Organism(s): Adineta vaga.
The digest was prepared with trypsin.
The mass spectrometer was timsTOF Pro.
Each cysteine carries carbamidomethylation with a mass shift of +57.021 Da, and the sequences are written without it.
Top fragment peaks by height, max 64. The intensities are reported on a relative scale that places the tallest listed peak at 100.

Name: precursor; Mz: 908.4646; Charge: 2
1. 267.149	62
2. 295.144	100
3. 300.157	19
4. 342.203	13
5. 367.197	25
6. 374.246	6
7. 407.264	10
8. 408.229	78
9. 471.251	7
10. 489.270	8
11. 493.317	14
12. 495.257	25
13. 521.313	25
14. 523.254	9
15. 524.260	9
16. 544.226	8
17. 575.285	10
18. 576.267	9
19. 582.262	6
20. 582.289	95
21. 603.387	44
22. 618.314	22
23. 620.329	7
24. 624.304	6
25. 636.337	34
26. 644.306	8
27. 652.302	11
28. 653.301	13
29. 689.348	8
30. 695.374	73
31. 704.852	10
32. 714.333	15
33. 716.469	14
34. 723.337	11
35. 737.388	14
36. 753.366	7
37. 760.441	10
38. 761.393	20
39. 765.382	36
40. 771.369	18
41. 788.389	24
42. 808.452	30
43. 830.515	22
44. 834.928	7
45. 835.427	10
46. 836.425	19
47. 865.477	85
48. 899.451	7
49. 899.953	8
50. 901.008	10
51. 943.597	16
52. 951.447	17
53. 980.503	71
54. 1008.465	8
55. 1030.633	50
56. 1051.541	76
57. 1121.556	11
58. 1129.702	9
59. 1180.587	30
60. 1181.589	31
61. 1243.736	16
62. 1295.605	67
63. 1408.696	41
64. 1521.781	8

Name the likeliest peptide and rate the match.
FFILDEADGLLSQGYK
Match confidence: firm
Alternative assignments: none close

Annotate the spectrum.
367.197 -> y3 +GYK, 495.257 -> y4 +Q, 582.289 -> y5 +S, 695.374 -> y6 +L, 808.452 -> y7 +L, 865.477 -> y8 +G, 980.503 -> y9 +D, 1051.541 -> y10 +A, 1180.587 -> y11 +E, 1295.605 -> y12 +D, 1408.696 -> y13 +L, 704.852 -> y13^2+, 1521.781 -> y14 +I, 761.393 -> y14^2+, 834.928 -> y15^2+ +F, 295.144 -> b2 +FF, 408.229 -> b3 +I, 521.313 -> b4 +L, 636.337 -> b5 +D, 765.382 -> b6 +E, 836.425 -> b7 +A, 951.447 -> b8 +D, 1008.465 -> b9 +G, 1121.556 -> b10 +L, 267.149 -> a2, 493.317 -> a4, 737.388 -> a6, 899.451 -> precursor-H2O^2+, 899.953 -> precursor-NH3^2+, 342.203 -> int ILD, 374.246 -> int FIL, 489.270 -> int FILD, 835.427 -> y15^2+ isotope, 1181.589 -> y11 isotope